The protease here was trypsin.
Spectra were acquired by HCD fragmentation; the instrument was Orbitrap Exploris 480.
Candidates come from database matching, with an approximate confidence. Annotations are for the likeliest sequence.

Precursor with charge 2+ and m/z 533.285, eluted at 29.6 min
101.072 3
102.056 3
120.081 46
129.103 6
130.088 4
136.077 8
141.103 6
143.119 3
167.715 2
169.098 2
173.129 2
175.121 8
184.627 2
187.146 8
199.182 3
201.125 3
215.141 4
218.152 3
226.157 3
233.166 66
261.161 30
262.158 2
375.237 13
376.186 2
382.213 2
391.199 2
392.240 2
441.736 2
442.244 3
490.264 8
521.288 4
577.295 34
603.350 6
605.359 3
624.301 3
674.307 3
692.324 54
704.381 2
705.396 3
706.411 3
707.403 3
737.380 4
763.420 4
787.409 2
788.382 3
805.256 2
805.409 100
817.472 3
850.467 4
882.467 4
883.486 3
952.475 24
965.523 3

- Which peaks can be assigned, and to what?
  120.081 = immonium F | 173.129 = internal LS-CO | 175.121 = y1 | 201.125 = internal LS | 233.166 = a2 | 261.161 = b2 | 375.237 = y3 | 376.186 = internal FLD | 490.264 = y4 | 577.295 = y5 | 674.307 = y6-H2O | 692.324 = y6 | 788.382 = y7-NH3 | 805.409 = y7 | 952.475 = y8

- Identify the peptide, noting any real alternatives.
  LFLDSDLSR
Reliability: very strong